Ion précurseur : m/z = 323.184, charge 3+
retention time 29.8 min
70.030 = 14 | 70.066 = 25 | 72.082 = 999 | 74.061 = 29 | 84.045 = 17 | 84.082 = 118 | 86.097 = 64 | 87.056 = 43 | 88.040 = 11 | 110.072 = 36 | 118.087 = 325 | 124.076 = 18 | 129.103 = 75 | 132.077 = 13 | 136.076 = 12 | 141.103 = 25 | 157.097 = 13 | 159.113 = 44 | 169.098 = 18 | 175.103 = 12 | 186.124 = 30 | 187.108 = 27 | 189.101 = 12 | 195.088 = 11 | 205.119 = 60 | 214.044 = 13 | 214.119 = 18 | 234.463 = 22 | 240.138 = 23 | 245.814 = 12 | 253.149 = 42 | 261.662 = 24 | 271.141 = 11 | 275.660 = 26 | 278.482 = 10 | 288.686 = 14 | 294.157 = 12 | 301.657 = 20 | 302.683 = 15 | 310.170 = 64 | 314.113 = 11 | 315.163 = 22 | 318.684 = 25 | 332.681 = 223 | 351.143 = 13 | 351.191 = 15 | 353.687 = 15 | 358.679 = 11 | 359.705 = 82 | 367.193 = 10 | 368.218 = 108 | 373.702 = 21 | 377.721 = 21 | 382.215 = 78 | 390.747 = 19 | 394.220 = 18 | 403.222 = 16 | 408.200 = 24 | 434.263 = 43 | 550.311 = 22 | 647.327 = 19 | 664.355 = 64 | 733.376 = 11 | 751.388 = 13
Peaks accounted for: {"V immonium": 72.08, "Q-NH3 immonium": 84.05, "K-NH3 immonium": 84.08, "N immonium": 87.06, "H immonium": 110.07, "y1+": 118.09, "int GV-CO": 129.10, "int GV": 157.10, "int VN-CO": 186.12, "y2-H2O+": 187.11, "b3-NH3++": 189.10, "int HG": 195.09, "y2+": 205.12, "int VN": 214.12, "b2-NH3+": 240.14, "int GVN": 271.14, "b5++": 275.66, "int HGV": 294.16, "b6++": 332.68, "b7-NH3++": 373.70, "b7++": 382.22, "b3+": 394.22, "int HGVN": 408.20, "b5+": 550.31, "b6-NH3+": 647.33, "b6+": 664.36}
Proposed sequence: KQHGVNVSV
Probability: 99%
PTMs: none | Share of listed intensity explained: 71% | Backbone bonds with an ion: 5 of 8 | Source protein: Ubiquitin-associated protein 2-like (UBAP2L, Q14157) | Location: 939-947 | Taxon: Homo sapiens

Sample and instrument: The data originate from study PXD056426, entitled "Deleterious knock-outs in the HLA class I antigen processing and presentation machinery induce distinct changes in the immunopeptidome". Species sampled: Homo sapiens. Conditions of this sample: strain: HAP1; material: cultured cells; extract: HLA class I immunopeptides (W6/32 immunoprecipitation). Peptides analyzed as is, no protease digest. Instrument: Q Exactive HF; fragmentation: HCD.